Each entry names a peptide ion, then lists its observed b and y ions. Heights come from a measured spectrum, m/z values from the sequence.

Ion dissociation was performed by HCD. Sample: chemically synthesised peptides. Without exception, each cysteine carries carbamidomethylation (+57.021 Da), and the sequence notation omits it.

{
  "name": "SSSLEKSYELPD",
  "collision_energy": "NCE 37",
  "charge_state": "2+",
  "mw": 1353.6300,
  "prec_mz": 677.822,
  "mz": [175.071, 231.098, 262.103, 344.182, 375.187, 504.230, 632.325, 719.357, 882.420, 1011.463],
  "height": [20, 999, 20, 30, 20, 30, 20, 30, 10, 30],
  "ann": ["b2", "y2", "b3", "y3", "b4", "b5", "b6", "b7", "b8", "b9"]
}

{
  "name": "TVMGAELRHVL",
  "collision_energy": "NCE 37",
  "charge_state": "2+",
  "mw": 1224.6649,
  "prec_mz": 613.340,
  "mz": [132.102, 201.123, 231.170, 332.164, 368.229, 419.251, 447.761, 498.258, 513.282, 524.330, 562.816, 637.414, 766.457, 837.494, 858.450, 894.516, 995.509, 1025.556, 1124.625],
  "height": [20, 460, 30, 10, 70, 10, 50, 20, 120, 70, 10, 220, 140, 120, 70, 779, 60, 999, 10],
  "ann": ["y1", "b2", "y2", "b3", "y3", "y7(2+)", "y8(2+)", "b9(2+)", "y9(2+)", "y4", "y10(2+)", "y5", "y6", "y7", "b8", "y8", "b9", "y9", "y10"]
}

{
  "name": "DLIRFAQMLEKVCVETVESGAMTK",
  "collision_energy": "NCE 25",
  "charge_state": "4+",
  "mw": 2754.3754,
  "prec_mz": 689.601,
  "mz": [147.113, 229.118, 248.160, 297.649, 342.202, 358.708, 362.171, 379.201, 411.705, 422.737, 450.238, 462.229, 488.258, 507.260, 526.750, 535.614, 544.800, 568.637, 594.292, 611.651, 645.334, 678.357, 716.409, 721.371, 722.903, 723.334, 802.918, 805.401, 822.403, 834.403, 843.095, 844.468, 852.452, 890.945, 916.974, 923.450, 956.465, 967.497, 975.508, 1017.032, 1088.592, 1217.635],
  "height": [70, 250, 80, 30, 60, 40, 90, 70, 100, 130, 50, 130, 110, 300, 30, 90, 120, 50, 679, 100, 340, 90, 80, 60, 70, 999, 220, 110, 260, 110, 180, 130, 280, 90, 420, 280, 90, 450, 110, 130, 50, 60],
  "ann": ["y1", "b2", "y2", "y6(2+)", "b3", "b6(2+)", "y7(2+)", "y3", "y8(2+)", "b7(2+)", "y4", "y9(2+)", "b8(2+)", "y5", "y10(2+)", "b13(3+)", "b9(2+)", "b14(3+)", "y6", "b15(3+)", "b16(3+)", "b17(3+)", "b6", "b18(3+)", "b12(2+)", "y7", "b13(2+)", "y21(3+)", "y8", "y15(2+)", "y22(3+)", "b7", "b14(2+)", "y16(2+)", "b15(2+)", "y9", "y17(2+)", "b16(2+)", "b8", "b17(2+)", "b9", "b10"]
}

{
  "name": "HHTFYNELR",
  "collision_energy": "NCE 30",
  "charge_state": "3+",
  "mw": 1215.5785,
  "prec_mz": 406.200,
  "mz": [175.119, 188.590, 262.124, 275.125, 288.203, 347.680, 376.173, 400.677, 417.246, 523.241, 531.289, 686.305, 694.352, 800.347, 841.420],
  "height": [789, 50, 50, 759, 659, 40, 420, 20, 440, 370, 999, 70, 460, 30, 40],
  "ann": ["y1", "b3(2+)", "b4(2+)", "b2", "y2", "y5(2+)", "b3", "b6(2+)", "y3", "b4", "y4", "b5", "y5", "b6", "y6"]
}